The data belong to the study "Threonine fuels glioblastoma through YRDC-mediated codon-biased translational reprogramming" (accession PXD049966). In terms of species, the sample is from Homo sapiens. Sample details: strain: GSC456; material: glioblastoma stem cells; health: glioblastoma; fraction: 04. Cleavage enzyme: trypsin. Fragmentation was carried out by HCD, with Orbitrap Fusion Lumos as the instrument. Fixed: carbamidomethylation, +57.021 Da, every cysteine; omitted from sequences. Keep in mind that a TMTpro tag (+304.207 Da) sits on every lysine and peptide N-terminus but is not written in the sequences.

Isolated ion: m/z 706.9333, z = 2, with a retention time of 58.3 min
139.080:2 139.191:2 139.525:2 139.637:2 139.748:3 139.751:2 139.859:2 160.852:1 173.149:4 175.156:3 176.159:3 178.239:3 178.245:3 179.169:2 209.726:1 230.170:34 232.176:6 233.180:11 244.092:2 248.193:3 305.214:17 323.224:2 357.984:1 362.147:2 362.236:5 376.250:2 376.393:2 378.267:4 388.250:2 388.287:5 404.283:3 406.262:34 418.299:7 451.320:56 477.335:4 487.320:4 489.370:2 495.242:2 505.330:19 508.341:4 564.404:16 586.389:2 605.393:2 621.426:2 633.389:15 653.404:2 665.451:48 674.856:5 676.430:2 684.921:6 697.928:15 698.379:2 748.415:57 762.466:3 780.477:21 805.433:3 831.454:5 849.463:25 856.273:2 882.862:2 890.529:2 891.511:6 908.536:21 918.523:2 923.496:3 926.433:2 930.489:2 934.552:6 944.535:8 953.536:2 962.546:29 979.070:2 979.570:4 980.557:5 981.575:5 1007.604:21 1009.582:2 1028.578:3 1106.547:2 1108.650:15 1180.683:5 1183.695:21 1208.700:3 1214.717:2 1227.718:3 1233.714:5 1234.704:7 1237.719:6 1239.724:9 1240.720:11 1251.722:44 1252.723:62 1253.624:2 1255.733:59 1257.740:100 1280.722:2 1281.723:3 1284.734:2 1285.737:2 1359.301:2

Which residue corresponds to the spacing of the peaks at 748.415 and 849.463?
A gap of 101.048 fits threonine (T), residue mass 101.048.

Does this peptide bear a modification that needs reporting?
No, there is none to report.

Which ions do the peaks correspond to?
[(451.320, "y1"), (564.404, "y2"), (665.451, "y3"), (780.477, "y4"), (908.536, "y5"), (1007.604, "y6"), (406.262, "b1"), (505.330, "b2"), (633.389, "b3"), (748.415, "b4"), (849.463, "b5"), (962.546, "b6"), (762.466, "y4-H2O"), (890.529, "y5-H2O"), (891.511, "y5-NH3"), (487.320, "b2-H2O"), (831.454, "b5-H2O"), (944.535, "b6-H2O"), (378.267, "a1"), (477.335, "a2"), (605.393, "a3"), (934.552, "a6"), (697.928, "precursor-H2O++"), (244.092, "int. QD"), (305.214, "tag ion")]

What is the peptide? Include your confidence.
TVQDTLK
Match probability: 0.99

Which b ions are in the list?
b1, b2, b3, b4, b5 and b6.